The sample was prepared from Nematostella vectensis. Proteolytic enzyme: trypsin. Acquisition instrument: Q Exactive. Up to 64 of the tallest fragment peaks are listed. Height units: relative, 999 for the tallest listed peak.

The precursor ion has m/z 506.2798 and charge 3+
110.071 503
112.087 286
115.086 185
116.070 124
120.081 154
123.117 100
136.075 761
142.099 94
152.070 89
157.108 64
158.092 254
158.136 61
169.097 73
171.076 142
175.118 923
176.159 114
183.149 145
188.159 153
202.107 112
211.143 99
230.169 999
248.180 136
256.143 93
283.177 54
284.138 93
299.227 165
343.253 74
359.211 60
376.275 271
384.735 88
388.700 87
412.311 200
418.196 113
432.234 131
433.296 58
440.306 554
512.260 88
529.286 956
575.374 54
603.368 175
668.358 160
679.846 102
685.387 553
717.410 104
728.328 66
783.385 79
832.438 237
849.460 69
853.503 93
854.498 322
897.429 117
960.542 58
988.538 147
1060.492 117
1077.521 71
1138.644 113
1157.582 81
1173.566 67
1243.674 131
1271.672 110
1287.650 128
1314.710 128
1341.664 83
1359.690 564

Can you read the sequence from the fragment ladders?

The neutral mass calculated from the precursor m/z 506.2798 and charge 3+ is 1515.818 Da.

For the y series, read from the C-terminus and start from water plus a proton (19.018):
y1 175.118: +156.100 = R
y3 432.234: +257.116 = a gap that fits A + W, or E + Q (order open)
y4 529.286: +97.052 = P
y5 685.387: +156.101 = R
y? 1077.521: +392.134 = a stretch that the mass alone does not identify
Remainder from the last y ion to MH+: 439.30 = a gap that fits L/I + P, after taking off the terminal +229.16 (order open)

Here is the b series, read from the N-terminus and starting from a proton (1.007):
b2 440.306: +439.299 = a gap that fits L/I + P, after taking off the terminal +229.16 (order open)
b3 603.368: +163.062 = Y
b4 717.410: +114.042 = N
b5 832.438: +115.028 = D
b6 988.538: +156.100 = R
b8 1271.672: +283.134 = a gap that fits P + W (order open)
Mass difference, last b ion to MH+ minus H2O: 227.14 = a gap that fits A + R, or L/I + N, or Q + V (order open)

The complement of y 432.234 lies 186.07 from b 1271.672: W
The complement of y 175.118 lies 71.04 from b 1271.672: A

Partial sequence: [439.299 Da]YNDRPWAR.

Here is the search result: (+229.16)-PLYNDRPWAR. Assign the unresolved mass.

(+229.16)-PL weighs 439.300, for the gap of 439.299.
Peptide mass: 1515.815 Da (calculated).

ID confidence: 99%
Annotated peaks: 175.12 y1; 432.23 y3; 529.29 y4; 685.39 y5; 1077.52 y8; 440.31 b2; 603.37 b3; 717.41 b4; 832.44 b5; 988.54 b6; 1271.67 b8; 157.11 y1-H2O; 158.09 y1-NH3; 512.26 y4-NH3; 668.36 y5-NH3; 783.39 y6-NH3; 897.43 y7-NH3; 1060.49 y8-NH3; 1173.57 y9-NH3; 299.23 a1; 412.31 a2; 575.37 a3; 960.54 a6; 1243.67 a8; 256.14 internal-PW-CO; 284.14 internal-PW; 112.09 immonium R-NH3; 136.08 immonium Y; 230.17 tag ion